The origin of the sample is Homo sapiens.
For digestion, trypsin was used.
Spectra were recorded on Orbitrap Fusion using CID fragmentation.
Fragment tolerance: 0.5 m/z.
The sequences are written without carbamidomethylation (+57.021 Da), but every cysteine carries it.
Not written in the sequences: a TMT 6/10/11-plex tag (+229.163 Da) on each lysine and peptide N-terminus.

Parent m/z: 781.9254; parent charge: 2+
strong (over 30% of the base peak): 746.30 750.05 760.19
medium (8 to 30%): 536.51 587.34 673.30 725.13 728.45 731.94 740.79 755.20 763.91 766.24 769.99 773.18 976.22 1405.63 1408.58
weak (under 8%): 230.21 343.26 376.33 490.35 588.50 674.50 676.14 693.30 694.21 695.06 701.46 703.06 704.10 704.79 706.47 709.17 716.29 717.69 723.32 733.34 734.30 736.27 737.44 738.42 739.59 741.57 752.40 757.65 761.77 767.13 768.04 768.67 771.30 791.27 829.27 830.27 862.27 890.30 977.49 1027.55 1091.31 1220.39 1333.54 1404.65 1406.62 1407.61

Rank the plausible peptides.
- IEDFGVHCK (very strong, 99%)

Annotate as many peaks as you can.
343.26: b1, 376.33: y1, 536.51: y2, 587.34: b3, 588.50: b3 isotope, 673.30: y3, 706.47: a4, 716.29: b4-H2O, 773.18: precursor-H2O++, 791.27: b5, 890.30: b6, 1027.55: b7